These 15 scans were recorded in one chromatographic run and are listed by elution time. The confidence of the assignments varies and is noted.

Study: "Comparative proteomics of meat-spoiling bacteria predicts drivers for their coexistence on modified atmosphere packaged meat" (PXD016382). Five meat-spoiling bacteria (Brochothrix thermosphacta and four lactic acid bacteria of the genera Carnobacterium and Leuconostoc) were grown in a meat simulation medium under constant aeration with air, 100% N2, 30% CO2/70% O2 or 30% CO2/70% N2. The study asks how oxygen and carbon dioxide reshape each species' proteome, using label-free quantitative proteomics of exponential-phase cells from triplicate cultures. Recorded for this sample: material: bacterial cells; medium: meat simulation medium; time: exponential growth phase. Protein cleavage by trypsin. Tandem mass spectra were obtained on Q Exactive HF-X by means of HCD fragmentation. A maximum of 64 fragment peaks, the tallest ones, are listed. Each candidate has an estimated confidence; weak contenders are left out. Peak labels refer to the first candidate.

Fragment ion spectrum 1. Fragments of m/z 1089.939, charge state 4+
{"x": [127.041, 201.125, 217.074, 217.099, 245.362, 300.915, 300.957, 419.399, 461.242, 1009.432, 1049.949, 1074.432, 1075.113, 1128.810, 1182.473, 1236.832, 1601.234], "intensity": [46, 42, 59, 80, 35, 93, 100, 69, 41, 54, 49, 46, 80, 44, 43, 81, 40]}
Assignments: no ion series assigned
Hits: no reliable match

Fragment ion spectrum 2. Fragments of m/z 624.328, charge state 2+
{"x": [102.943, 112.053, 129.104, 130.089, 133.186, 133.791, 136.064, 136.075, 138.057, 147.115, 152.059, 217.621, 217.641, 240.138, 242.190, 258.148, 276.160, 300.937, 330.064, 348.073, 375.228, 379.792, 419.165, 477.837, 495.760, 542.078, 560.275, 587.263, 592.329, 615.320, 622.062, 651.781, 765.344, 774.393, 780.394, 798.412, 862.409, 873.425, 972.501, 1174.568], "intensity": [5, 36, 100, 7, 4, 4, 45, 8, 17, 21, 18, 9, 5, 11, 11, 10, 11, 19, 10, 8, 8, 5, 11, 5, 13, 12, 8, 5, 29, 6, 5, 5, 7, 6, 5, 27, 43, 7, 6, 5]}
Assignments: no ion series assigned
Hits: not identified

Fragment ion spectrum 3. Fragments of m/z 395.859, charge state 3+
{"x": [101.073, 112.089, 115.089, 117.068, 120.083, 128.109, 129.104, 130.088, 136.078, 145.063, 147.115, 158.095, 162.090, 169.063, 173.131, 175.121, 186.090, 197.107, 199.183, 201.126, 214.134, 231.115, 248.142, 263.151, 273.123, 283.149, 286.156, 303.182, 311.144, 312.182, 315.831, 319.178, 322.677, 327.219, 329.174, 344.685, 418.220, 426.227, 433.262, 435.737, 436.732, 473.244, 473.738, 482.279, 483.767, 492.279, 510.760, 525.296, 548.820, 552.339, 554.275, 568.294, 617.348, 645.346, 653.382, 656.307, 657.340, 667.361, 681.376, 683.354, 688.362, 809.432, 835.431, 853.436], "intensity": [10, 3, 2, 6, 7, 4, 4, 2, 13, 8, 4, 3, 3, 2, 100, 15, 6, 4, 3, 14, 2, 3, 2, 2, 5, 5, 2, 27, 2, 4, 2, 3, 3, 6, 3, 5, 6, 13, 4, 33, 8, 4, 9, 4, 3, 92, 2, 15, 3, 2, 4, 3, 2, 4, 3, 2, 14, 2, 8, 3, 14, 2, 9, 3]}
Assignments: no ion series assigned
Hits: no confident match

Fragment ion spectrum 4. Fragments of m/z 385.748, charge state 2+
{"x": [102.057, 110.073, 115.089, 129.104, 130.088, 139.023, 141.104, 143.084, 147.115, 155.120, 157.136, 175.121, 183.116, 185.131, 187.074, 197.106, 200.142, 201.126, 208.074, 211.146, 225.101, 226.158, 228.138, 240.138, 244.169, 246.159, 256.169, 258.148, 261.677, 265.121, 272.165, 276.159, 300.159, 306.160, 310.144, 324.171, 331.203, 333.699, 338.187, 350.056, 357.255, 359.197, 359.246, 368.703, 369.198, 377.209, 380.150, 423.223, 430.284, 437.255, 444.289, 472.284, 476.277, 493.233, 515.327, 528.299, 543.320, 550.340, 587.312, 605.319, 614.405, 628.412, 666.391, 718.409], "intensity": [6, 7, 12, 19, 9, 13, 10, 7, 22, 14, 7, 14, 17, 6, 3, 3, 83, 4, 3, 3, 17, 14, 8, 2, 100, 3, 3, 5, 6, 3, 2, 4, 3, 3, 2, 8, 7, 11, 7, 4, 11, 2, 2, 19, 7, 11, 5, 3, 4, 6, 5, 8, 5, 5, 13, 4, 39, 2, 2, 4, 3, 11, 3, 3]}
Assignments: 244.169 [y2], 147.115 [y1], 129.104 [y1-H2O], 226.158 [y2-H2O], 515.327 [y5], 115.089 [a2], 628.412 [y6], 130.088 [y1-NH3], 143.084 [b2], 331.203 [y3], 444.289 [y4], 256.169 [b3], 272.165 [internal-ALS]
Hits: {"AALALSPK": "95%"}
Modified residues: none
Source protein: GIY-YIG domain-containing protein (BTBSAS_170011, A0A1D2KEK8)
Species: Brochothrix thermosphacta
Residues the ladder does not order: none
Likely interfering peptide: VSHLIEVTEK, 3+, precursor 385.56. Ions: 276.159 [y2], 324.171 [b3], 377.209 [y3], 437.255 [b4], 476.277 [y4], 550.340 [b5], 605.319 [y5], 718.409 [y6]

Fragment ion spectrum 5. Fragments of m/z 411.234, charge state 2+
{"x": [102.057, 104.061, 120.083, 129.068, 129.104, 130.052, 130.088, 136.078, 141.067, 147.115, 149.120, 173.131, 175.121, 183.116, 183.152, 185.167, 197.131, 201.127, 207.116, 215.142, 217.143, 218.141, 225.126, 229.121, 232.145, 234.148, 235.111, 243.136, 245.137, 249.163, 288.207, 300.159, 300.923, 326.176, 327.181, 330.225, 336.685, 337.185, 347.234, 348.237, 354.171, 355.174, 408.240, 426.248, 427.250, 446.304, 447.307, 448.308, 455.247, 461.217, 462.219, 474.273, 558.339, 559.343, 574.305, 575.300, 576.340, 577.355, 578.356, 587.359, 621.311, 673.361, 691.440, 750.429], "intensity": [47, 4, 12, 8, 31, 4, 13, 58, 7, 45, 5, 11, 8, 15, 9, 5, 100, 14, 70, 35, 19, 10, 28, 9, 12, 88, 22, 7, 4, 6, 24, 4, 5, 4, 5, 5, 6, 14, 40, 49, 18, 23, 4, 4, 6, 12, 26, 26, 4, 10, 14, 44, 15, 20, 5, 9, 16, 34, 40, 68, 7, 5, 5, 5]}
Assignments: 207.116 [a2], 587.359 [y5], 136.078 [Y immonium], 102.057 [E immonium], 474.273 [y4], 288.207 [y2], 235.111 [b2], 175.121 [y1], 750.429 [y6], 300.159 [internal-LGE]
Hits: {"AYLGEIR": "85%"}
Modified residues: none
Source protein: UPF0291 protein BTBSAS_100005 (BTBSAS_100005, A0A1D2LT98)
Species: Brochothrix thermosphacta
Residues the ladder does not order: G4-E5

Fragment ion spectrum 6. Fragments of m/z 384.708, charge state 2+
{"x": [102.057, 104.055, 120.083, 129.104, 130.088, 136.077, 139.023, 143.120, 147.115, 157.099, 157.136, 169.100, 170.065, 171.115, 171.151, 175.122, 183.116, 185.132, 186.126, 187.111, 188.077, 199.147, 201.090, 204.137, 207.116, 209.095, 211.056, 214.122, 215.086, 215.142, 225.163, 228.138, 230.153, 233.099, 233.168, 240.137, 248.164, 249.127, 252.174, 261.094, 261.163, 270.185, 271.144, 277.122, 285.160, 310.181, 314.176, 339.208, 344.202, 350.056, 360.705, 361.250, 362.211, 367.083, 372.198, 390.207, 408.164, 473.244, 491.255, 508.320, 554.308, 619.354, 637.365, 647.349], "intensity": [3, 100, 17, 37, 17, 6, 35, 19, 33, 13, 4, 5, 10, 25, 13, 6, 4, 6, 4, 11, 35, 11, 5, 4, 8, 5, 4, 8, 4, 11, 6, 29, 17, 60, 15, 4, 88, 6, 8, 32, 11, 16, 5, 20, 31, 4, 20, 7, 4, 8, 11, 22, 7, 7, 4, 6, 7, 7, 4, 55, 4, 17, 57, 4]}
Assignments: no ion series assigned
Hits: unassigned

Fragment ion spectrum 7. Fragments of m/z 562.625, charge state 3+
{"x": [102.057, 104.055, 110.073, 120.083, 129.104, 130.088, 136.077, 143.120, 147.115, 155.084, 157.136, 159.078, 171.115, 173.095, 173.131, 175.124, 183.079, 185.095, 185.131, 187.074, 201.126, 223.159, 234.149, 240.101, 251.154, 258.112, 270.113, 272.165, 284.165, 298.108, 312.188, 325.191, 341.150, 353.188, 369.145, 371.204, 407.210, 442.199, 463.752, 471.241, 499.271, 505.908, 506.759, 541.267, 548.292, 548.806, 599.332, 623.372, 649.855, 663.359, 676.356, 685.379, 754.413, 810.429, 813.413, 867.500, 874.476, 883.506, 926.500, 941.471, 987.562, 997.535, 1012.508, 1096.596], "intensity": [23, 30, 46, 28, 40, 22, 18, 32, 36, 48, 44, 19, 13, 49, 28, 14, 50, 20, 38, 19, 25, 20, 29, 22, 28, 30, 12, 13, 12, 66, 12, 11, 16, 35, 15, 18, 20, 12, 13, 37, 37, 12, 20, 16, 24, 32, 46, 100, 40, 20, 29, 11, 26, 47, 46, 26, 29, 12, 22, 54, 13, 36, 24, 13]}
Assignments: no ion series assigned
Hits: unidentified

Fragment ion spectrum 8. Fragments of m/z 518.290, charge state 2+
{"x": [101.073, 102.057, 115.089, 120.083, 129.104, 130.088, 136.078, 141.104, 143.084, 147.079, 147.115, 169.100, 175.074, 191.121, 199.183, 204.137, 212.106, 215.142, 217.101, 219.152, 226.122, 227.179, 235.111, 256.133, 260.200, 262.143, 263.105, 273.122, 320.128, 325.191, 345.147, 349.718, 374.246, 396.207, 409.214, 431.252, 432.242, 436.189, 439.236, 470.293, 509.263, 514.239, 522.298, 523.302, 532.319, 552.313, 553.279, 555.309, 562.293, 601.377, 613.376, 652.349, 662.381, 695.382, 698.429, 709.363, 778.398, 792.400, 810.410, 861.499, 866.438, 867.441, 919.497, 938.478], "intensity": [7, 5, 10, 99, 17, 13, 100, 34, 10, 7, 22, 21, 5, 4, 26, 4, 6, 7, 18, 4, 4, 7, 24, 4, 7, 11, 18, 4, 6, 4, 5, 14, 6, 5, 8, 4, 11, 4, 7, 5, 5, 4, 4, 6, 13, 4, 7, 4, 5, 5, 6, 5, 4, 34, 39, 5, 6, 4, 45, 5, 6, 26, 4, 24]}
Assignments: 136.078 [Y immonium], 698.429 [y6], 147.115 [y1], 129.104 [y1-H2O], 349.718 [y6(2+)], 130.088 [y1-NH3], 147.079 [a2], 260.200 [y2], 439.236 [internal-PNIN], 374.246 [y3], 320.128 [b3-H2O], 175.074 [b2], 601.377 [y5], 861.499 [y7], 431.252 [y7(2+)], 325.191 [internal-PNI]
Hits: {"SSYPNINLK": "80%"}

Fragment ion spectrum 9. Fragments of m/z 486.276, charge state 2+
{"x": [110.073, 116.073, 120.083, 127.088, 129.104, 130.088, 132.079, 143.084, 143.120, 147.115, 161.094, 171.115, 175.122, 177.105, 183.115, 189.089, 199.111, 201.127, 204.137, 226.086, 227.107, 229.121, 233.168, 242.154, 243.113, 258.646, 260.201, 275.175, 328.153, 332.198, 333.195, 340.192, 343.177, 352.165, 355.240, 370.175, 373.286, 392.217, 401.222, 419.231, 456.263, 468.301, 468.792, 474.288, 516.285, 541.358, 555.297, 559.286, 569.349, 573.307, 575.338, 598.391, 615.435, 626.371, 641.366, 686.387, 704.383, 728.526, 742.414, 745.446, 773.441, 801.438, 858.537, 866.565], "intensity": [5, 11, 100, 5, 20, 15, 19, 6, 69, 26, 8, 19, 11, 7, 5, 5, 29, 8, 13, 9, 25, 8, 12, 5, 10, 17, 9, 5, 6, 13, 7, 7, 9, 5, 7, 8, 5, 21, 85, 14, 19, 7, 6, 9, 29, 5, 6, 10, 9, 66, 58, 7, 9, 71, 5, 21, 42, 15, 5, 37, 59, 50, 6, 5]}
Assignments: 401.222 [y6(2+)], 143.120 [a2], 575.338 [y4], 801.438 [y6], 704.383 [y5], 392.217 [y6-H2O(2+)], 171.115 [b2], 175.122 [y1], 474.288 [y3], 340.192 [internal-LPE], 328.153 [internal-PET]
Hits: {"GLPETWLR": "85%"}
Modified residues: none
Source protein: Carbonic anhydrase (BTBSAS_10144, A0A1D2KNE6)
Species: Brochothrix thermosphacta
Residues the ladder does not order: G1-L2, W6-L7
Likely interfering peptide: RGEILGFLGPSGAGK, 3+, precursor 486.95. Ions: 147.115 [y1], 204.137 [y2], 275.175 [y3], 332.198 [y4], 343.177 [b3], 419.231 [y5], 456.263 [b4], 516.285 [y6], 569.349 [b5], 573.307 [y7], 626.371 [b6], 773.441 [b7]

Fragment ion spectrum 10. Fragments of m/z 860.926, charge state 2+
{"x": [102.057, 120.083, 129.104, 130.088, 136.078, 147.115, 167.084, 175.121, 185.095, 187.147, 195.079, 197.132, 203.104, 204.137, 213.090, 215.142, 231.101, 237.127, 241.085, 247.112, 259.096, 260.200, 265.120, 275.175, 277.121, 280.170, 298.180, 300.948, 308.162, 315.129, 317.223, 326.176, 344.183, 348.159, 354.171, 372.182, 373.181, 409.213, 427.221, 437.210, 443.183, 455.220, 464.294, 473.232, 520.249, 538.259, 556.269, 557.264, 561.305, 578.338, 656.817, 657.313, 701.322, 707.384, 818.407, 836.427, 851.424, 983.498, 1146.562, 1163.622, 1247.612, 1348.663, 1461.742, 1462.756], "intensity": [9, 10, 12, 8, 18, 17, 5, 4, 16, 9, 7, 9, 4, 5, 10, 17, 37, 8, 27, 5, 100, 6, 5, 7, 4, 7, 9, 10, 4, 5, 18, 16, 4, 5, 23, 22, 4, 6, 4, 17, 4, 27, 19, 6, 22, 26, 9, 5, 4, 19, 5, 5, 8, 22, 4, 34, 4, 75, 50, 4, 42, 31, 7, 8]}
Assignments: no ion series assigned
Hits: unknown

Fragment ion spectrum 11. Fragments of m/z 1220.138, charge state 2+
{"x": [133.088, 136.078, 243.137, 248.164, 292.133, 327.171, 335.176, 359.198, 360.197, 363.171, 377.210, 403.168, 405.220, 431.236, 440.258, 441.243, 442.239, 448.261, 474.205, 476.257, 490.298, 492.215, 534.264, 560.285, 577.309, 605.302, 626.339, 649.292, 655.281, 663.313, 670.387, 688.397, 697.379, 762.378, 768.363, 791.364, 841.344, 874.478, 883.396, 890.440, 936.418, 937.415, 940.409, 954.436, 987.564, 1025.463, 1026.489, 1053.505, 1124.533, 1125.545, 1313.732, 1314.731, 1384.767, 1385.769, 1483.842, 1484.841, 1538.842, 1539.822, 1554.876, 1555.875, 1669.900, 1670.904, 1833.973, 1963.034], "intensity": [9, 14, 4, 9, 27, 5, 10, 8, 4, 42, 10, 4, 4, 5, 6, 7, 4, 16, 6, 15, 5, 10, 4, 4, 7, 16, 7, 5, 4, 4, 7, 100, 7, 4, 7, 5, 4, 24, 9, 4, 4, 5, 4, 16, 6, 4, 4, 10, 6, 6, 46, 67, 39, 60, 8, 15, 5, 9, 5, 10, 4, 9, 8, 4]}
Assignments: no ion series assigned
Hits: no peptide assigned

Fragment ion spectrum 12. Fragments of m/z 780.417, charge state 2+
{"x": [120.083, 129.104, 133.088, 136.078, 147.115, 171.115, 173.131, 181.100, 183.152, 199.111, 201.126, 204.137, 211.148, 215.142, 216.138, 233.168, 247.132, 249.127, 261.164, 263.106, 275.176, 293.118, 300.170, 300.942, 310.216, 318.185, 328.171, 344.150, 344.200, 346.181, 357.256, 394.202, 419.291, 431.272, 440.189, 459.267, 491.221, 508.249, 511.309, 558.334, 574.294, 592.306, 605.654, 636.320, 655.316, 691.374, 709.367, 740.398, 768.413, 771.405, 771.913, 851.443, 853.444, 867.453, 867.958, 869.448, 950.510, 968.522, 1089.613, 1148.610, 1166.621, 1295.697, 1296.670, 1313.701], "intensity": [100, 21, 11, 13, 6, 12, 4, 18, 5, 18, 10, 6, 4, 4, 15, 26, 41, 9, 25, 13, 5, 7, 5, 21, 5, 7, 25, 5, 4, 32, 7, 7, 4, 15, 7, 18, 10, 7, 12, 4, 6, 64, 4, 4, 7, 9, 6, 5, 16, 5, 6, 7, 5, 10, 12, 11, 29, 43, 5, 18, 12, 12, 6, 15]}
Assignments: no ion series assigned
Hits: no peptide assigned

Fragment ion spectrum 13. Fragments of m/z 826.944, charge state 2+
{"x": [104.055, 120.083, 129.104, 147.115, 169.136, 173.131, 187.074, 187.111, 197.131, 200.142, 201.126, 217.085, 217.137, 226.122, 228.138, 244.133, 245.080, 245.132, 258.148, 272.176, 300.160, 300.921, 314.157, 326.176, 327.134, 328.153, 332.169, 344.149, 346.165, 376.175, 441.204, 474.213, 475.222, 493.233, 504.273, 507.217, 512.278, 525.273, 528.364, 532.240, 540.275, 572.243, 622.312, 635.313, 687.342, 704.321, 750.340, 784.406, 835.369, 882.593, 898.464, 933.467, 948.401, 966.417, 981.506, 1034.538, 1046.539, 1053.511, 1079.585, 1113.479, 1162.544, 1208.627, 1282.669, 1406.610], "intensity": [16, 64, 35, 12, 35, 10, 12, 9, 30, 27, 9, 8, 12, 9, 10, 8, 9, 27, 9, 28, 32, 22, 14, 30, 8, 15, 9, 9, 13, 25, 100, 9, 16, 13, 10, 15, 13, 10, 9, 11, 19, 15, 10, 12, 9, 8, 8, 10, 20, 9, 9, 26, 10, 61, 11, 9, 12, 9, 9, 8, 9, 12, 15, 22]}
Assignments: 129.104 [y1-H2O], 104.055 [M immonium], 314.157 [b3-H2O], 1208.627 [y11], 147.115 [y1], 784.406 [b7-H2O], 525.273 [y5], 332.169 [b3], 1079.585 [y10]
Hits: {"MSLLEVENLVGGYTK": "85%"}
Modified residues: none
Residues the ladder does not order: M1-L3, V6-V10, G11-T14

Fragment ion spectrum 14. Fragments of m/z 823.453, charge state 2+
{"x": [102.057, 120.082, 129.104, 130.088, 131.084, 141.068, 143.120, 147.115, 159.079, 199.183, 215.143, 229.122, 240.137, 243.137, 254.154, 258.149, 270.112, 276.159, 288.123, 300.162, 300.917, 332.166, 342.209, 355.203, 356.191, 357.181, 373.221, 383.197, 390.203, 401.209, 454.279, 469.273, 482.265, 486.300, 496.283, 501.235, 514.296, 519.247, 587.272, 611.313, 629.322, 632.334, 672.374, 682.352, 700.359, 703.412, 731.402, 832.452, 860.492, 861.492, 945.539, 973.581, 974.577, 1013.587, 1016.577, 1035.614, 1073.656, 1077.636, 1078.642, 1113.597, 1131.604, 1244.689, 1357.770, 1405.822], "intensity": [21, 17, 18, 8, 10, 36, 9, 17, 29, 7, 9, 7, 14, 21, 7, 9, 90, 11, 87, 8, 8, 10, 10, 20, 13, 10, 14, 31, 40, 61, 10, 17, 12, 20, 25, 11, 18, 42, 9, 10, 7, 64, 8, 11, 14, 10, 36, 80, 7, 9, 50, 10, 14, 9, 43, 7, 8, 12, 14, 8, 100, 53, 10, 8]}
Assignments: no ion series assigned
Hits: unknown

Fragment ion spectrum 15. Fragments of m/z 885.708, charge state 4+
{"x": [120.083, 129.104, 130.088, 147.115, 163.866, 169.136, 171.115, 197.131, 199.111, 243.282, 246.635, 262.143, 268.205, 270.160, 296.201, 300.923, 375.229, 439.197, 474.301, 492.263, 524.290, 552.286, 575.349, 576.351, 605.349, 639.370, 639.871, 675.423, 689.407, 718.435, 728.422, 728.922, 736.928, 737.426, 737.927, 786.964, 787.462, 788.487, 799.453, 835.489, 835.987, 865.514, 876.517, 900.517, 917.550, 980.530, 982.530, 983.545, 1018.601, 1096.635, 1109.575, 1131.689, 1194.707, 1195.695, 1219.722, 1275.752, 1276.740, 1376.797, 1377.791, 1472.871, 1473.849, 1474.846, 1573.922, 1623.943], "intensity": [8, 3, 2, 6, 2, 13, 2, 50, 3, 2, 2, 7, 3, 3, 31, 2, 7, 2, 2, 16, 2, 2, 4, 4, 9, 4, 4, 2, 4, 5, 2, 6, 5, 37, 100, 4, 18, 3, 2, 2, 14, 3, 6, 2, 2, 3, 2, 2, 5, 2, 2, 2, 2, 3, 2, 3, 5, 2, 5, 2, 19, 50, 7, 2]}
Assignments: no ion series assigned
Hits: not identified